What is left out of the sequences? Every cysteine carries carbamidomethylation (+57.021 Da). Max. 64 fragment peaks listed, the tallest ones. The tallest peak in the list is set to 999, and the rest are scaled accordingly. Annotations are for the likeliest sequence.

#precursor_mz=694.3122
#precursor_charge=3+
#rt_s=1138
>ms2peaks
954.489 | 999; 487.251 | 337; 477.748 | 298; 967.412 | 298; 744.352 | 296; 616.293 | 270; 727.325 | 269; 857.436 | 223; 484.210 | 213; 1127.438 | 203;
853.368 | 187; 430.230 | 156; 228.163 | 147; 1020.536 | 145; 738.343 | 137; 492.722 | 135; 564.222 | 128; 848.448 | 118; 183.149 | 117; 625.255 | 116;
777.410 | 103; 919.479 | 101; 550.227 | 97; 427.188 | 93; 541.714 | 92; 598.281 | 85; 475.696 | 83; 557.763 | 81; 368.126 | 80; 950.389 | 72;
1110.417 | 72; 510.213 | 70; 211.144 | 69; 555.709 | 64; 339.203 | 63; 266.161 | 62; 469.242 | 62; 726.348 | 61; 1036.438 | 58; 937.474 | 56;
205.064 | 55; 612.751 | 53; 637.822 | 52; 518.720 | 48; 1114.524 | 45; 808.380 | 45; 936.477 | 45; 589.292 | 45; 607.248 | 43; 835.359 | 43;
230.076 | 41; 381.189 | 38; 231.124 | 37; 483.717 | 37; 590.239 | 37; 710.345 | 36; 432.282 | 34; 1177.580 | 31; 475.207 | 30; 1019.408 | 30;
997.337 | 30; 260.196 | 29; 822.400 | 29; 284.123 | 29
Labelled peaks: y4 = 430.23 | y5 +G = 487.25 | y6 +E = 616.29 | y7 +Q = 744.35 | y8 +L = 857.44 | y9 +P = 954.49 | y9^2 = 477.75 | y10 +C = 1114.52 | y10^2 = 557.76 | b2 +KH = 266.16 | b3 +D = 381.19 | b5 +ED = 625.26 | b6 +I = 738.34 | b7 +D = 853.37 | b7^2 = 427.19 | b8 +N = 967.41 | b8^2 = 484.21 | b9 +C = 1127.44 | b9^2 = 564.22 | b10^2 +P = 612.75 | y5-18 = 469.24 | y6-18 = 598.28 | y7-18 = 726.35 | y7-17 = 727.33 | y9-18 = 936.48 | b5-18 = 607.25 | b7-18 = 835.36 | b8-17 = 950.39 | b8-18^2 = 475.21 | b8-17^2 = 475.70 | b9-17 = 1110.42 | b9-17^2 = 555.71 | a6 = 710.35 | PL-28 internal = 183.15 | PL internal = 211.14 | DN internal = 230.08 | EGP internal = 284.12 | PLQ internal = 339.20
Assignment: KHDEDIDNCPLQEGPGEK
Confidence: 0.99
Modified residues: only the fixed ones; Monoisotopic mass: 2079.9167 Da; Precursor error: -0.9 ppm; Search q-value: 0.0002; Residues whose order the peaks leave open: K1-H2, E4-D5, P15-K18

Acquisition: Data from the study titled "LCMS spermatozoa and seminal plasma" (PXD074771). Sample origin: Equus caballus. Paired proteomic comparison of seminal plasma and spermatozoa fractions obtained from the same ejaculates of adult stallions. The aim is to compare abundance-based functional specialization between the two semen compartments. Conditions of this sample: material: seminal plasma. Digested with trypsin. The measurements used Q Exactive HF as the mass spectrometer and HCD for fragmentation.